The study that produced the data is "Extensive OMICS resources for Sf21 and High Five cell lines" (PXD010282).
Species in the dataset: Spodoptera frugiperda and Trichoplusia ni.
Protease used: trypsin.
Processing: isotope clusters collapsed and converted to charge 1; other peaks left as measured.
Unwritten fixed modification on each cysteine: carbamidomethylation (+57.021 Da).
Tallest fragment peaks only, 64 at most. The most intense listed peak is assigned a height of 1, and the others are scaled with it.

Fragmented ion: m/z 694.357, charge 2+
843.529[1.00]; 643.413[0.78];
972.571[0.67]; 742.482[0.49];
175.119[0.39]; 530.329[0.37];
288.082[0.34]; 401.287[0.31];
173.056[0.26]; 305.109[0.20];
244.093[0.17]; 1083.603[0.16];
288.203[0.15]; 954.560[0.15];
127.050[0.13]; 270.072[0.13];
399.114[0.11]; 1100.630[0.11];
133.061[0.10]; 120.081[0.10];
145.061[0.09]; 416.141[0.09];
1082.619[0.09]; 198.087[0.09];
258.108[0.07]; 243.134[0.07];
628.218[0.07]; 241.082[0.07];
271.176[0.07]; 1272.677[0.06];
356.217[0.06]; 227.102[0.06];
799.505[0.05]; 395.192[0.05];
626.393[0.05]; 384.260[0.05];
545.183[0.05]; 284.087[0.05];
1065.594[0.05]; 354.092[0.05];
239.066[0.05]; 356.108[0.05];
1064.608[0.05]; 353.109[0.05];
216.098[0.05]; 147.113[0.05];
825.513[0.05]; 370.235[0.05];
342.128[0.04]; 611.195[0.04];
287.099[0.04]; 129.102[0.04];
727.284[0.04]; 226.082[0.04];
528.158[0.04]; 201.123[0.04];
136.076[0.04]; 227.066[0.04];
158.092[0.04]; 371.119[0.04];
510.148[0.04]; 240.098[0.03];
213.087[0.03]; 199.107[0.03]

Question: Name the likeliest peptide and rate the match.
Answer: N[Deamidated]GDQETVLELLR
Probability: 99%

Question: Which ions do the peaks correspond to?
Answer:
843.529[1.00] [y7]; 643.413[0.78] [y5];
972.571[0.67] [y8]; 742.482[0.49] [y6];
175.119[0.39] [y1]; 530.329[0.37] [y4];
288.082[0.34] [b3]; 401.287[0.31] [y3];
173.056[0.26] [b2]; 305.109[0.20] [none];
244.093[0.17] [internal DQ]; 1083.603[0.16] [y9-NH3];
288.203[0.15] [y2]; 954.560[0.15] [y8-H2O];
127.050[0.13] [none]; 270.072[0.13] [b3-H2O];
399.114[0.11] [b4-NH3]; 1100.630[0.11] [y9];
133.061[0.10] [none]; 120.081[0.10] [none];
145.061[0.09] [a2]; 416.141[0.09] [b4];
1082.619[0.09] [y9-H2O]; 198.087[0.09] [none];
258.108[0.07] [internal QE]; 243.134[0.07] [internal LE];
628.218[0.07] [b6-H2O]; 241.082[0.07] [none];
271.176[0.07] [y2-NH3]; 1272.677[0.06] [y11];
356.217[0.06] [internal LEL]; 227.102[0.06] [none];
799.505[0.05] [none]; 395.192[0.05] [none];
626.393[0.05] [y5-NH3]; 384.260[0.05] [y3-NH3];
545.183[0.05] [b5]; 284.087[0.05] [none];
1065.594[0.05] [none]; 354.092[0.05] [none];
239.066[0.05] [none]; 356.108[0.05] [none];
1064.608[0.05] [none]; 353.109[0.05] [none];
216.098[0.05] [internal DQ-CO]; 147.113[0.05] [none];
825.513[0.05] [y7-H2O]; 370.235[0.05] [none];
342.128[0.04] [none]; 611.195[0.04] [none];
287.099[0.04] [none]; 129.102[0.04] [none];
727.284[0.04] [b7-H2O]; 226.082[0.04] [none];
528.158[0.04] [b5-NH3]; 201.123[0.04] [internal TV];
136.076[0.04] [none]; 227.066[0.04] [none];
158.092[0.04] [y1-NH3]; 371.119[0.04] [none];
510.148[0.04] [none]; 240.098[0.03] [internal QE-H2O];
213.087[0.03] [none]; 199.107[0.03] [none]

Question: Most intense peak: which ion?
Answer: m/z 843.529 is identified as y7, representing the last 7 residues (TVLELLR), charge 1+.